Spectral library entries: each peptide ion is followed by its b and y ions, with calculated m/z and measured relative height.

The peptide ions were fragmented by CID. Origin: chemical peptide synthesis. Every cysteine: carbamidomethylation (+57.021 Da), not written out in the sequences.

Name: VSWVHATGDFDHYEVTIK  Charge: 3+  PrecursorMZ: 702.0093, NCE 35
> (361.245,20) "y3+"
> (373.187,60) "b3+"
> (445.243,160) "y7++"
> (460.313,60) "y4+"
> (472.255,40) "b4+"
> (502.756,20) "y8++"
> (576.290,320) "y9++"
> (589.356,130) "y5+"
> (609.314,90) "b5+"
> (633.804,110) "y10++"
> (662.314,180) "y11++"
> (676.805,60) "b12++"
> (680.352,90) "b6+"
> (712.838,170) "y12++"
> (748.357,450) "y13++"
> (752.419,110) "y6+"
> (758.336,30) "b13++"
> (781.399,20) "b7+"
> (816.886,1000) "y14++"
> (822.857,90) "b14++"
> (866.420,340) "y15++"
> (872.392,70) "b15++"
> (889.478,50) "y7+"
> (922.916,50) "b16++"
> (953.448,120) "b9+"
> (959.460,210) "y16++"
> (979.458,40) "b17++"
> (1002.976,70) "y17++"
> (1004.505,40) "y8+"
> (1100.516,10) "b10+"
> (1151.573,20) "y9+"
> (1215.543,50) "b11+"
> (1323.622,10) "y11+"
> (1424.669,30) "y12+"

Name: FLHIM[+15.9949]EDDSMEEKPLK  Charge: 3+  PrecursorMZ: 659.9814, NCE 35
> (260.197,103) "y2+"
> (261.160,69) "b2+"
> (329.673,241) "b5++"
> (357.250,241) "y3+"
> (372.219,34) "y6++"
> (398.219,276) "b3+"
> (437.739,103) "y7++"
> (451.707,34) "b7++"
> (481.255,621) "y8++"
> (485.345,207) "y4+"
> (509.221,69) "b8++"
> (511.303,138) "b4+"
> (538.768,276) "y9++"
> (552.737,379) "b9++"
> (596.282,241) "y10++"
> (614.387,345) "y5+"
> (618.257,34) "b10++"
> (682.779,34) "b11++"
> (734.321,379) "y12++"
> (743.430,483) "y6+"
> (747.300,69) "b12++"
> (787.381,69) "b6+"
> (790.863,758) "y13++"
> (859.392,1000) "y14++"
> (874.470,172) "y7+"
> (902.408,172) "b7+"
> (916.416,345) "b15++"
> (961.502,69) "y8+"
> (1017.435,241) "b8+"
> (1076.529,34) "y9+"
> (1104.467,207) "b9+"
> (1235.507,69) "b10+"
> (1364.550,34) "b11+"
> (1493.592,69) "b12+"

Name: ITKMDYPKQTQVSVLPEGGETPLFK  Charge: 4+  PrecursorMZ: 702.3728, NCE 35
> (425.212,20) "b7++"
> (504.318,60) "y4+"
> (507.597,20) "b13+++"
> (537.777,520) "y10++"
> (540.620,50) "b14+++"
> (578.315,190) "b15+++"
> (594.319,40) "y11++"
> (605.366,40) "y5+"
> (653.680,20) "b17+++"
> (667.842,20) "b11++"
> (672.687,60) "b18+++"
> (717.376,20) "b12++"
> (734.408,50) "y6+"
> (752.365,110) "b6+"
> (760.893,40) "b13++"
> (768.391,70) "b21+++"
> (791.430,60) "y7+"
> (810.427,500) "b14++"
> (848.451,90) "y8+"
> (849.417,50) "b7+"
> (866.969,1000) "b15++"
> (887.460,70) "b24+++"
> (977.512,20) "b8+"
> (980.016,70) "b17++"
> (1008.527,20) "b18++"
> (1074.547,290) "y10+"

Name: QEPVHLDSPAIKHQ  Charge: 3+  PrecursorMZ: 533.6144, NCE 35
> (258.108,70) "b2+"
> (284.135,127) "y2+"
> (298.679,28) "y5++"
> (347.206,352) "y6++"
> (390.722,789) "y7++"
> (410.203,28) "b7++"
> (412.230,85) "y3+"
> (448.235,408) "y8++"
> (454.230,42) "b4+"
> (502.246,56) "b9++"
> (504.777,127) "y9++"
> (525.314,253) "y4+"
> (573.307,183) "y10++"
> (591.289,42) "b5+"
> (594.306,28) "b11++"
> (596.352,127) "y5+"
> (622.841,28) "y11++"
> (658.354,42) "b12++"
> (671.367,1000) "y12++"
> (693.404,169) "y6+"
> (726.883,253) "b13++"
> (735.889,70) "y13++"
> (780.436,99) "y7+"
> (819.400,42) "b7+"
> (895.463,42) "y8+"
> (906.432,14) "b8+"

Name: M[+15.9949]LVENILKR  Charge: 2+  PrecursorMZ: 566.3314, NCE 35
> (175.119,120) "y1+"
> (261.127,260) "b2+"
> (303.214,150) "y2+"
> (322.216,20) "y5++"
> (360.195,420) "b3+"
> (386.737,30) "y6++"
> (416.298,210) "y3+"
> (436.272,280) "y7++"
> (479.276,80) "b8++"
> (489.238,130) "b4+"
> (492.814,110) "y8++"
> (529.382,130) "y4+"
> (603.281,40) "b5+"
> (643.425,430) "y5+"
> (716.365,130) "b6+"
> (772.468,1000) "y6+"
> (829.449,90) "b7+"
> (871.536,840) "y7+"
> (957.544,60) "b8+"
> (984.620,90) "y8+"

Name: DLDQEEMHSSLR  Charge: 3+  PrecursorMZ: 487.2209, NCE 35
> (229.118,130) "b2+"
> (300.167,20) "y5++"
> (344.145,30) "b3+"
> (365.687,40) "y6++"
> (430.208,50) "y7++"
> (462.267,20) "y4+"
> (472.204,20) "b4+"
> (494.729,70) "y8++"
> (558.759,190) "y9++"
> (599.326,40) "y5+"
> (616.272,1000) "y10++"